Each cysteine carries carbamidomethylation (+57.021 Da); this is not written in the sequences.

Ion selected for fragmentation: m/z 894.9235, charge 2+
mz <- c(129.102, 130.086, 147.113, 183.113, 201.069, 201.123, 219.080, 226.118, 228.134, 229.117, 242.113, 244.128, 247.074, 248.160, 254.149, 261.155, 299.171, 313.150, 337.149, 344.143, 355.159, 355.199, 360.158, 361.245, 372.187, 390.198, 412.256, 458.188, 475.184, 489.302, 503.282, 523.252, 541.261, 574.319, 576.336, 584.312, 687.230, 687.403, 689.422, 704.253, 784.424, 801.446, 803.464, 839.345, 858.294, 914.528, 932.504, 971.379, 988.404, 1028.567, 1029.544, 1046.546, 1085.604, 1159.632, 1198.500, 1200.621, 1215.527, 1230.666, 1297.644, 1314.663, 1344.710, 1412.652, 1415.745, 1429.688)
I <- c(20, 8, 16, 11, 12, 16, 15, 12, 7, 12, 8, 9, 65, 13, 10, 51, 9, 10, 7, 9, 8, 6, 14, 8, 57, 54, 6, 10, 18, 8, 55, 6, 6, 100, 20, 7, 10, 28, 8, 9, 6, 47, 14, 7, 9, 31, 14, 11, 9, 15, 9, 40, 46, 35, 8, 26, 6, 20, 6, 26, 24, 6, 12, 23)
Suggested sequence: MDLDNDGNLNIAIENK
Assignment confidence: 0.99
Molecular formula: C73H121N21O29S
Matched intensity: 67%
Protein: Small heat shock protein (hsp20, D8DTJ5)
Peak annotations: 129.102: y1-H2O; 130.086: y1-NH3; 147.113: y1; 219.080: a2; 228.134: int(NL); 229.117: int(DL); 244.128: y2-NH3; 247.074: b2; 261.155: y2; 299.171: int(NIA); 344.143: int(DLD); 360.158: b3; 372.187: y3-H2O; 390.198: y3; 412.256: int(LNIA); 458.188: int(DLDN); 475.184: b4; 503.282: y4; 574.319: y5; 687.230: b6-NH3; 687.403: y6; 704.253: b6; 784.424: y7-NH3; 801.446: y7; 858.294: b8-NH3; 914.528: y8; 971.379: b9-NH3; 988.404: b9; 1028.567: y9; 1198.500: b11-NH3; 1200.621: y11; 1215.527: b11; 1297.644: y12-NH3; 1314.663: y12; 1412.652: y13-NH3; 1429.688: y13
Likely co-fragmented peptide: LSATANALNENLSQITK, charge 2, m/z 894.48; its peaks: 201.123: b2; 248.160: y2; 361.245: y3; 489.302: y4; 576.336: y5; 689.422: y6; 803.464: y7; 932.504: y8; 1046.546: y9; 1159.632: y10; 1230.666: y11; 1344.710: y12; 1415.745: y13

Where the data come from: Taxonomy: Segatella baroniae B14. Sample details: strain: B14; material: cells; medium: M2-B. Proteolytic enzyme: trypsin. Instrument and fragmentation method: Q Exactive HF, HCD.